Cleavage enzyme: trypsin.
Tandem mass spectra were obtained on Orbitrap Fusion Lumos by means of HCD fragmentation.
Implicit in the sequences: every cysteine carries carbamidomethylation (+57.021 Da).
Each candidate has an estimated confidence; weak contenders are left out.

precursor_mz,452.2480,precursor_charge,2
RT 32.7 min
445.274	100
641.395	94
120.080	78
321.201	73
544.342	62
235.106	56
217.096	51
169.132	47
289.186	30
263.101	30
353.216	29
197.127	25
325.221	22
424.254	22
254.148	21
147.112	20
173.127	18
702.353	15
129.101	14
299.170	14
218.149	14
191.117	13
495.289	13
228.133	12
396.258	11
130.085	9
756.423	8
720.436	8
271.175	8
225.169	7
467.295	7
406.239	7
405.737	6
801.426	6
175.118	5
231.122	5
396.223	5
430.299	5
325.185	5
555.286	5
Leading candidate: FDPVGVAAK (confidence 0.99)
Monoisotopic mass: 902.4862 Da; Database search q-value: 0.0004; Neutral mass: 902.481 Da
Ion assignments: 147.112 -> y1, 218.149 -> y2, 289.186 -> y3, 445.274 -> y5, 544.342 -> y6, 641.395 -> y7, 321.201 -> y7++, 756.423 -> y8, 263.101 -> b2, 129.101 -> y1-H2O, 130.085 -> y1-NH3, 271.175 -> y3-H2O, 235.106 -> a2, 169.132 -> int(PV-CO), 197.127 -> int(PV), 228.133 -> int(GVA), 254.148 -> int(PVG), 299.170 -> int(GVAA), 353.216 -> int(PVGV), 424.254 -> int(PVGVA), 495.289 -> int(PVGVAA), 120.080 -> imm F